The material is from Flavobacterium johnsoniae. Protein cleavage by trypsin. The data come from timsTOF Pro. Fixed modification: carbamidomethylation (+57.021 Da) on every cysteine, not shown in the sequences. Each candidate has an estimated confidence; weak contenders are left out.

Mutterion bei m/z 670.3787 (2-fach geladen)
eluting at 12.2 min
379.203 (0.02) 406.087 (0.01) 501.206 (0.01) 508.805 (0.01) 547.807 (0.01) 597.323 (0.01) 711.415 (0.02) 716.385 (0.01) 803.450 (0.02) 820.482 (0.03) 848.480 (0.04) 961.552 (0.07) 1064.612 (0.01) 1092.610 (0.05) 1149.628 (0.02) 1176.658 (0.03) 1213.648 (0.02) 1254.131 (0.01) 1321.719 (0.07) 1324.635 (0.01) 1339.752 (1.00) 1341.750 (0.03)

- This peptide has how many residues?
  Peptide length = 11 residues.

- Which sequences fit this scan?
  KREPISHIMTK
Certainty: high
Other contenders: none close

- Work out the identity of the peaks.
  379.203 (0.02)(y3) 406.087 (0.01)(none) 501.206 (0.01)(none) 508.805 (0.01)(none) 547.807 (0.01)(none) 597.323 (0.01)(b10++) 711.415 (0.02)(b6) 716.385 (0.01)(y6) 803.450 (0.02)(none) 820.482 (0.03)(a7) 848.480 (0.04)(b7) 961.552 (0.07)(b8) 1064.612 (0.01)(a9) 1092.610 (0.05)(b9) 1149.628 (0.02)(none) 1176.658 (0.03)(none) 1213.648 (0.02)(none) 1254.131 (0.01)(none) 1321.719 (0.07)(none) 1324.635 (0.01)(none) 1339.752 (1.00)(precursor) 1341.750 (0.03)(none)

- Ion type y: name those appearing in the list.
  y3 and y6.

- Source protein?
  CBS domain-containing protein (SAMN05444388_101878, A0A1M5HIM7), residues 3 to 13.